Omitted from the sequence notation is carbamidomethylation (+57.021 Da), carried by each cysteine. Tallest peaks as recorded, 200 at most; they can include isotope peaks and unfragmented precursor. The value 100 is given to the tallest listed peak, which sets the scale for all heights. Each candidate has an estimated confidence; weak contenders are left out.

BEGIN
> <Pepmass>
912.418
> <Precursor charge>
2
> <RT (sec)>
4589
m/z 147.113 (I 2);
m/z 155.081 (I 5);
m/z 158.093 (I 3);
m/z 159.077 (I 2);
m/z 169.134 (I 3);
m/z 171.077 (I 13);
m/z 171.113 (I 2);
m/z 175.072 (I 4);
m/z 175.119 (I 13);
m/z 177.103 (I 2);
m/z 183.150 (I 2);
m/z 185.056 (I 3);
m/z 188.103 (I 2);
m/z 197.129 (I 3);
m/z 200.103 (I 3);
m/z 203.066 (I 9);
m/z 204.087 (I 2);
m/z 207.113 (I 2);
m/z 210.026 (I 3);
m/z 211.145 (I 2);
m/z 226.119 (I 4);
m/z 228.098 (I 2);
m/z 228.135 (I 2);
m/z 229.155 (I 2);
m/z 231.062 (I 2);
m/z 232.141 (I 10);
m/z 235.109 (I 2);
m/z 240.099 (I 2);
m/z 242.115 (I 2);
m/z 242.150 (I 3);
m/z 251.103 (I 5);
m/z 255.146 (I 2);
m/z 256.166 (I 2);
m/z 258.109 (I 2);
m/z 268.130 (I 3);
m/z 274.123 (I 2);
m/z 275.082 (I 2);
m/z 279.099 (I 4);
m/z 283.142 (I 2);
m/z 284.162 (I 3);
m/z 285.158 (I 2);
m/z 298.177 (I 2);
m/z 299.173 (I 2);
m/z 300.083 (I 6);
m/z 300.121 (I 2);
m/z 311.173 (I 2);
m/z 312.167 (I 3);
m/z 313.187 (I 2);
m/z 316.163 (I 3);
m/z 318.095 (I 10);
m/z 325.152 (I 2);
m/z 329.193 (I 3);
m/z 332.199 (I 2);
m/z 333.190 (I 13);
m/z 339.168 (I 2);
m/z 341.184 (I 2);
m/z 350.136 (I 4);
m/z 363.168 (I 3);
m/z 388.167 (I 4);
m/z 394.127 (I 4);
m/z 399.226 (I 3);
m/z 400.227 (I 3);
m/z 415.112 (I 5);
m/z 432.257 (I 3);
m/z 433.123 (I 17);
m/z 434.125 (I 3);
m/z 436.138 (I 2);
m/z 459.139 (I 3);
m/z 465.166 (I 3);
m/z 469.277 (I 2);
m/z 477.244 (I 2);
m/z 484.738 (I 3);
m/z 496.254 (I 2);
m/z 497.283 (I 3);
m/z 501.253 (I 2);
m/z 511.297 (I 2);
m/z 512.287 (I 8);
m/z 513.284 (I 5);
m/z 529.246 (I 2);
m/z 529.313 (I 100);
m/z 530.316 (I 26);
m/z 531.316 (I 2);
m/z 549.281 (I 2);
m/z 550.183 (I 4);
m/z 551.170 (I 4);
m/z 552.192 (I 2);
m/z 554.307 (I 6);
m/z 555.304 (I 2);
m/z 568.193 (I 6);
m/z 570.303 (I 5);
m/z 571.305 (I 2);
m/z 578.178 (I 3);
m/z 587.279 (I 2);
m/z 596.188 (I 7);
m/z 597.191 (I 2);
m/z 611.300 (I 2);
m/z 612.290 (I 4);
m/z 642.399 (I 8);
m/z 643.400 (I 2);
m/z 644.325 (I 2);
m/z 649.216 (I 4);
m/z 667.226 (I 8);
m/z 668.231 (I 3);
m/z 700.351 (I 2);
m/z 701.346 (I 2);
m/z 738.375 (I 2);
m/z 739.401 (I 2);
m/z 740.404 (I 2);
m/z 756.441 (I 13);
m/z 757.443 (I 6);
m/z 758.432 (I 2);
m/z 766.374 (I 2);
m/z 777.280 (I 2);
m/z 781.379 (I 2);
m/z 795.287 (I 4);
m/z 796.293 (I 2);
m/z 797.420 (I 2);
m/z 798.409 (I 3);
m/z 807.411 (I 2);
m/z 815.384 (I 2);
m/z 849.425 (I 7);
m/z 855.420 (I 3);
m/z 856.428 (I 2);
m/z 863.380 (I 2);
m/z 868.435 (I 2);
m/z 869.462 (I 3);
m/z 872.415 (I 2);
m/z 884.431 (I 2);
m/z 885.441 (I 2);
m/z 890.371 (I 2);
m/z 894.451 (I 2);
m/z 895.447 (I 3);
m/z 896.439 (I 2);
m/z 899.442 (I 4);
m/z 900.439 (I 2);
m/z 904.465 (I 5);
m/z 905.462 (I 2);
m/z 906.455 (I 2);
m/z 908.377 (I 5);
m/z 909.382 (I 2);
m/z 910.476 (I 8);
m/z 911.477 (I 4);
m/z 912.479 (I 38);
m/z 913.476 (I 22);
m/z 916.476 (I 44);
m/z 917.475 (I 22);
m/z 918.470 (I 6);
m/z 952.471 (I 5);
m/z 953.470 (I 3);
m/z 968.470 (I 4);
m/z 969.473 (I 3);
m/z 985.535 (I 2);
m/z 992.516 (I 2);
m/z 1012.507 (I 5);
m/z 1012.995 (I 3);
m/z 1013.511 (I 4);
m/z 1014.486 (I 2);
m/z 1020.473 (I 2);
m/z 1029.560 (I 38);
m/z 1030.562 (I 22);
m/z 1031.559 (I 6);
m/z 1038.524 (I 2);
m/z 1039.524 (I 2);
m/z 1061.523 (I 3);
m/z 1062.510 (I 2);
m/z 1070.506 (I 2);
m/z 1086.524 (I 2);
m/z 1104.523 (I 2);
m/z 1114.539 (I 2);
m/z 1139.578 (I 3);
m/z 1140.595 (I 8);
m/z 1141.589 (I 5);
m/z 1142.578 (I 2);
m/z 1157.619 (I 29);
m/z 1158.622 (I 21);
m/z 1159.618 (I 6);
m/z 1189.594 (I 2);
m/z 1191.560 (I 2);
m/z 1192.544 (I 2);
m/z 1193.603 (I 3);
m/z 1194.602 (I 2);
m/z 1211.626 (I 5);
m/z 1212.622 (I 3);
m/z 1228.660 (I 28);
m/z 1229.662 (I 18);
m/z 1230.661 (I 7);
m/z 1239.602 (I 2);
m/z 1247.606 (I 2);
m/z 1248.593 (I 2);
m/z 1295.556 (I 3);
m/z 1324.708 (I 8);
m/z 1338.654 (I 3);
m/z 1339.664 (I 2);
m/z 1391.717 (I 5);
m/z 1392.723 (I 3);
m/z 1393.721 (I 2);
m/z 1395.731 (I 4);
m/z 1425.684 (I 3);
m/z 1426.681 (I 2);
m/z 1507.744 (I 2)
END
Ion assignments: 529.31 y5 | 916.48 y8 | 1029.56 y9 | 1157.62 y10 | 1228.66 y11 | 530.32 y5 isotope | 1030.56 y9 isotope | 917.48 y8 isotope | 1158.62 y10 isotope | 1229.66 y11 isotope | 433.12 b4 | 175.12 y1 | 333.19 y3 | 756.44 y7 | 232.14 y2 | 318.10 b3 | 203.07 b2 | 642.40 y6 | 667.23 b6 | 512.29 y5-NH3 | 1140.60 y10-NH3 | 1230.66 y11 2nd isotope | 596.19 b5 | 1159.62 y10 2nd isotope | 568.19 a5 | 918.47 y8 2nd isotope | 1031.56 y9 2nd isotope | 300.08 b3-H2O | 757.44 y7 isotope | 251.10 int. DY-CO | 1141.59 y10-NH3 isotope | 570.30 y10-H2O 2+ | 415.11 b4-H2O | 1211.63 y11-NH3 | 908.38 b8 | 1391.72 y12 | 175.07 a2 | 388.17 int. LCN | 649.22 b6-H2O | 795.29 b7 | 350.14 int. DYA | 279.10 int. DY | 899.44 y8-NH3 | 394.13 int. DDY | 432.26 y4 | 197.13 int. PV | 1392.72 y12 isotope | 316.16 y3-NH3 | 169.13 int. PV-CO | 242.15 int. QL | 200.10 int. AQ | 363.17 int. YAQ | 1212.62 y11-NH3 isotope | 185.06 b2-H2O | 434.13 b4 isotope | 668.23 b6 isotope | 158.09 y1-NH3 | 465.17 int. DDYA | 578.18 b5-H2O | 235.11 int. YA | 909.38 b8 isotope | 183.15 int. IP-CO | 531.32 y5 2nd isotope | 643.40 y6 isotope | 275.08 int. CN | 597.19 b5 isotope | 777.28 b7-H2O | 298.18 int. PVT | 228.14 int. NI | 207.11 int. YA-CO | 501.25 int. LCNI | 890.37 b8-H2O | 511.30 y5-H2O | 159.08 int. TG | 313.19 int. AQL | 900.44 y8-NH3 isotope | 231.06 int. DD | 796.29 b7 isotope | 274.12 int. LC | 211.15 int. IP | 1393.72 y12 2nd isotope
Proposed peptide: DSDDYAQLCNIPVTGR (0.99)
PTMs: only the fixed ones
Protein: Latent-transforming growth factor beta-binding protein 1 (LTBP1, Q14766)
Location: 1569-1584
Observed mass: 1822.821 Da

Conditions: Species: Homo sapiens. Sample details: material: decellularized lung tissue. Protein cleavage by trypsin. Mass spectrometer: Orbitrap Fusion Lumos. Fragmentation method: HCD.